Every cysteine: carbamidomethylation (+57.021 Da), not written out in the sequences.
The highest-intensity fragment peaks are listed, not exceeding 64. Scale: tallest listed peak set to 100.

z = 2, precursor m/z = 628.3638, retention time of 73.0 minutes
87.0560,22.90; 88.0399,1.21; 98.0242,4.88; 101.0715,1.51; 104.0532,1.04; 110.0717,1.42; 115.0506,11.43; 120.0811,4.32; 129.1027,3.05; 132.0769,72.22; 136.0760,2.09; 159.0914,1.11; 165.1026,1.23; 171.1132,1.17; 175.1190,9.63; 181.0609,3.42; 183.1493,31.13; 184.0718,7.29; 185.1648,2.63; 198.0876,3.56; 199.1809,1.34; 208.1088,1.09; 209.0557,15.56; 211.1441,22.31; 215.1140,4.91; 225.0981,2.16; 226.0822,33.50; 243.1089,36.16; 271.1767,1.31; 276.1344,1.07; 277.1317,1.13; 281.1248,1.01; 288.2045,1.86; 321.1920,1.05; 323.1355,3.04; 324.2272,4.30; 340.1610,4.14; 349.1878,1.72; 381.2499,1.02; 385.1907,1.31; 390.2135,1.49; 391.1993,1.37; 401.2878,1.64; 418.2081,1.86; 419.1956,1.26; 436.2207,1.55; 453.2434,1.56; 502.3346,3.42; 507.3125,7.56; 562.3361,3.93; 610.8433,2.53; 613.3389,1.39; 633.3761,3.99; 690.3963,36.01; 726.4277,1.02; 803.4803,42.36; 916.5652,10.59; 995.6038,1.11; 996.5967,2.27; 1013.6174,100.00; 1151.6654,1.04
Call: NQPIIGMTILR
P(correct): 99%
Not ruled out: none
Modified residues: none
Chemical formula: C55H98N16O15S
Monoisotopic mass: 1254.7118 Da
Intensity explained: 72%
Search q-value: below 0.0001
From protein: DUF2147 domain-containing protein (MXAN_2208, Q1DA93)
Residues: 88-98
Taxon: Myxococcus xanthus
Assignments: 1013.6174 y9 | 803.4803 y7 | 243.1089 b2 | 690.3963 y6 | 226.0822 b2-NH3 | 183.1493 int. PI-CO | 87.0560 a1 | 211.1441 int. PI | 916.5652 y8 | 175.1190 y1 | 507.3125 y9^2 | 215.1140 a2 | 324.2272 int. PII | 340.1610 b3 | 633.3761 y5 | 562.3361 y10-H2O^2 | 502.3346 y4 | 323.1355 b3-NH3 | 996.5967 y9-NH3 | 225.0981 b2-H2O | 288.2045 y2 | 401.2878 y3 | 453.2434 b4 | 436.2207 b4-NH3 | 101.0715 immonium Q | 613.3389 int. PIIGMT | 271.1767 y2-NH3 | 171.1132 int. IG | 995.6038 y9-H2O | 104.0532 immonium M | 381.2499 int. PIIG

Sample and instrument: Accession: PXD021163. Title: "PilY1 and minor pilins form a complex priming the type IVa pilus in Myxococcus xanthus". The sample is from Myxococcus xanthus DK 1622. Sample conditions: strain: DK1622 derivative. Digested with trypsin. What were the spectra measured on? Q Exactive.